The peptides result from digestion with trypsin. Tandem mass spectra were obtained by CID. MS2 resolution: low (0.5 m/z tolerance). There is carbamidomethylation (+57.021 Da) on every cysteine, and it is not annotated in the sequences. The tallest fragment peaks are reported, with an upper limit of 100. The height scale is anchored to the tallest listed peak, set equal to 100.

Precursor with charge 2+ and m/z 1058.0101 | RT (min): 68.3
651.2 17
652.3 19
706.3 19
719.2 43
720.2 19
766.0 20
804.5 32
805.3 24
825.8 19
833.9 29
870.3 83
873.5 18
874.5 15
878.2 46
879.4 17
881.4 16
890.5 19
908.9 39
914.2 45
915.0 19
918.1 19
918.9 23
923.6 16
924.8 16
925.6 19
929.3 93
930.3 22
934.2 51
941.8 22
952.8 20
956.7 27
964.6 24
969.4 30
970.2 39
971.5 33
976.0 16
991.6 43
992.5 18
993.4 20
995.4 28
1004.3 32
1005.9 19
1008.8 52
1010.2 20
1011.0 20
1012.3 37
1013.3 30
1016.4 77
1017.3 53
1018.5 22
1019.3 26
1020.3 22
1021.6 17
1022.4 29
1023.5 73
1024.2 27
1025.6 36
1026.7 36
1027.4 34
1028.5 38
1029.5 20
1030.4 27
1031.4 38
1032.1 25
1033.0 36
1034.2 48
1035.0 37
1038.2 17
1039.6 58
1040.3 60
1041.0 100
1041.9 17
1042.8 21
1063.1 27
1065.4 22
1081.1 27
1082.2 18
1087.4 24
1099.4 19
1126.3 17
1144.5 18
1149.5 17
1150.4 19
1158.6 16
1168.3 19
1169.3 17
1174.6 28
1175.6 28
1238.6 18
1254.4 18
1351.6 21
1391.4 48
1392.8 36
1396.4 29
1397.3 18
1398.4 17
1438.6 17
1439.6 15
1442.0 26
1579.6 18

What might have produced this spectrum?
1. TFSLSGMGCSASPISVDLASK (99%)

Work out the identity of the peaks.
719.2	y7
720.2	y7 iso1
833.9	y17(2+)
890.5	y18(2+)
929.3	y9
930.3	y9 iso1
1016.4	y10
1017.3	y10 iso1
1028.5	b10
1029.5	b10 iso1
1087.4	y11
1099.4	b11
1168.3	b12-18
1169.3	b12-18 iso1
1174.6	y12
1391.4	y14
1396.4	b14
1397.3	b14 iso1
1579.6	y16